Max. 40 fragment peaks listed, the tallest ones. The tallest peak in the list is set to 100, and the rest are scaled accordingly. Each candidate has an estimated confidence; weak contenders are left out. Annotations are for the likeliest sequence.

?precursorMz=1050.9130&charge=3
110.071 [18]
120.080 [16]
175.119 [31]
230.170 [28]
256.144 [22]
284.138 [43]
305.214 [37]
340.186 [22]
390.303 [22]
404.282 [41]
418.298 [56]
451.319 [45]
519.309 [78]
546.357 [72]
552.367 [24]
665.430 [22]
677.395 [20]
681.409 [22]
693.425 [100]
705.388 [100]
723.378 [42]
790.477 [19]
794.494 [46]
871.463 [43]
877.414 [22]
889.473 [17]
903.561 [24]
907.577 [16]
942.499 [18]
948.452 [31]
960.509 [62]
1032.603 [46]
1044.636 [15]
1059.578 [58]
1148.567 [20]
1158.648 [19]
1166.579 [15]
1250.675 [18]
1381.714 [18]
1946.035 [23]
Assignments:
| m/z | ion |
|---|---|
| 110.071 | immonium H |
| 120.080 | immonium F |
| 256.144 | int PW-CO |
| 284.138 | int PW |
| 305.214 | intact tag |
| 340.186 | int PIE |
| 390.303 | a1 |
| 418.298 | b1 |
| 451.319 | y1 |
| 546.357 | b2 |
| 552.367 | y2 |
| 665.430 | a3 |
| 681.409 | y3 |
| 693.425 | b3 |
| 790.477 | b4 |
| 794.494 | y4 |
| 903.561 | b5 |
| 907.577 | y5 |
| 1032.603 | b6 |
| 1044.636 | y6 |
| 1250.675 | b8 |
| 1381.714 | b9 |
Ranking:
  [TMTpro]-IQFPIEMSMPWILTDHILETK[TMTpro] - confident
PTMs: a TMTpro tag on the N-terminus and a TMTpro tag on K21
Calculated mass: 3149.7154 Da
Error: +0.6 ppm
Share of listed intensity explained: 52%
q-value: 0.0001

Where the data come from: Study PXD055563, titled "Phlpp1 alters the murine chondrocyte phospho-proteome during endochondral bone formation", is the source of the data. The sample was obtained from Mus musculus. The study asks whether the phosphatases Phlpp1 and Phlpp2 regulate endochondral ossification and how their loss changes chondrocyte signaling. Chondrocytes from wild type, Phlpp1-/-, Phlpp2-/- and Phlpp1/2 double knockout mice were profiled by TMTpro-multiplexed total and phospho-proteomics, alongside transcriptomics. The sample: material: chondrocytes; extract: total protein (unenriched); fraction: 08. Protein digestion was performed with trypsin. Analysis was carried out on Orbitrap Fusion Lumos.